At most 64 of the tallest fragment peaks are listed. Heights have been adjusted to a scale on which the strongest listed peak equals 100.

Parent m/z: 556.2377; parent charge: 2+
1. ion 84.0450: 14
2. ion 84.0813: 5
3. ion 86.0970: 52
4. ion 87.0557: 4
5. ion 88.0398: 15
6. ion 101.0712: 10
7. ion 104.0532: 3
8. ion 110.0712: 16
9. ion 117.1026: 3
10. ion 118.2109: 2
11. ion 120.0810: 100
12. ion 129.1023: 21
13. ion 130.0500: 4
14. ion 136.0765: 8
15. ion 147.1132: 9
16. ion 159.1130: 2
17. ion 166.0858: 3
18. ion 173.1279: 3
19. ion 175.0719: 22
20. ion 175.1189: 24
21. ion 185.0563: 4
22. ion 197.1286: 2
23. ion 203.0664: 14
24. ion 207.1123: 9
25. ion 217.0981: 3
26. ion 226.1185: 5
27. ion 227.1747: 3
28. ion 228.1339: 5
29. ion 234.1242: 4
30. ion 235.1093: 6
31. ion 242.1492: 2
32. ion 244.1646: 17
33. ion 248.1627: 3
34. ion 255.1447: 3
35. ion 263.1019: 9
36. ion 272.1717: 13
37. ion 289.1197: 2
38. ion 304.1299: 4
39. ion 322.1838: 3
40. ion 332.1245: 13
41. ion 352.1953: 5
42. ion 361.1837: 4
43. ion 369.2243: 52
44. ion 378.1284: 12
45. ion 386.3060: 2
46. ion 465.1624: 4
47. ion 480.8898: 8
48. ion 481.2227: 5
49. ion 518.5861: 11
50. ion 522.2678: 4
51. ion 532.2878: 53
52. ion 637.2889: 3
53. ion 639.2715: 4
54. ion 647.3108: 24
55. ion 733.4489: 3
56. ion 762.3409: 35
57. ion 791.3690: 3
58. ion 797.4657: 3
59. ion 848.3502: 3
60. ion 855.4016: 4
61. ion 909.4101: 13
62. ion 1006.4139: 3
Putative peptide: DSFDDYPPR [confident, 99%]
Mods: none
Matched intensity: 63%
Bond coverage: 7 of 8
Precursor neutral mass: 1110.461 Da
Order not fixed by the main ion series: D1-S2
Annotation: 88.04 [a1] | 120.08 [imm F] | 136.08 [imm Y] | 175.07 [a2] | 175.12 [y1] | 185.06 [b2-H2O] | 203.07 [b2] | 207.11 [internal SF-CO] | 217.10 [internal SF-H2O] | 235.11 [internal SF] | 255.14 [y2-NH3] | 263.10 [internal FD] | 272.17 [y2] | 332.12 [b3-H2O] | 352.20 [y3-NH3] | 369.22 [y3] | 378.13 [internal FDD] | 465.16 [b4] | 532.29 [y4] | 647.31 [y5] | 762.34 [y6] | 909.41 [y7]

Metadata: The sample comes from Homo sapiens. Sample details: run type: fraction series; strain: Hep3B; material: cells; health: hepatocellular carcinoma; method: Q Exactive, data-dependent LC-MS/MS; fraction: fraction 15. These are HCD spectra.